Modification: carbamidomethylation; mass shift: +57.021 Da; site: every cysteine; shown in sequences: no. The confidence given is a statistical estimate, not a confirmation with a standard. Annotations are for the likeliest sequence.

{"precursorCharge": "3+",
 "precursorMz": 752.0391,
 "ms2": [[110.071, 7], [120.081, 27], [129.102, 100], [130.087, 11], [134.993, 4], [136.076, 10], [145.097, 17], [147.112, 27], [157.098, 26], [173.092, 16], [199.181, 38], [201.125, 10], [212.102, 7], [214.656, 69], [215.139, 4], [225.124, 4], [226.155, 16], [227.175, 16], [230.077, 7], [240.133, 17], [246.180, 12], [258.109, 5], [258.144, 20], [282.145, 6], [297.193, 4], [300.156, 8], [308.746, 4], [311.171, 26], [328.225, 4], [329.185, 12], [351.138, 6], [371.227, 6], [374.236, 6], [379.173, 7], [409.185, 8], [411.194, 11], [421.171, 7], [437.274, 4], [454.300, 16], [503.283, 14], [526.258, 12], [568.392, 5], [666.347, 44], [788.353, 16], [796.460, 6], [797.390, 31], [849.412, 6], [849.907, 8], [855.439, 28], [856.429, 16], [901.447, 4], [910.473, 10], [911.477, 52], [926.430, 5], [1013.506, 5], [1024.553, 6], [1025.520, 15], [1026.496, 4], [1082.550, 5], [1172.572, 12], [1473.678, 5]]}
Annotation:
- a2, 129.102
- y5, 666.347
- y6, 797.390
- y1, 147.112
- imm. F, 120.081
- b4-H2O, 311.171
- b2, 157.098
- b3, 258.144
- b3-H2O, 240.133
- int(TA-CO), 145.097
- int(TA), 173.092
- int(PK), 226.155
- y4, 503.283
- y9, 1172.572
- y2, 246.180
- b4, 329.185
- y1-NH3, 130.087
- imm. Y, 136.076
- y7, 910.473
- int(VT), 201.125
- int(ALD), 300.156
- y14²⁺ iso1, 849.907
- int(YEQ), 421.171
- int(ND), 230.077
- y3, 374.236
- y14²⁺, 849.412
- int(EQ), 258.109
- b11, 1082.550
- int(PKA), 297.193
Proposed peptide: GVTALDPKANDFDLMYEQVK (high)
PTMs: none
Bond coverage: 12 of 19
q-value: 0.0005
Protein: Phosphoribulokinase (LOC100837995, I1ICV8)
Position in protein: 124-143
Taxon: Brachypodium distachyon

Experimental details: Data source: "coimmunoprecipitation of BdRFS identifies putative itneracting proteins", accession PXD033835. Sampled organism(s): Brachypodium distachyon. Enzyme: trypsin. The data come from Q Exactive HF. Fragment peaks have been charge-reduced to 1+ wherever their charge could be determined.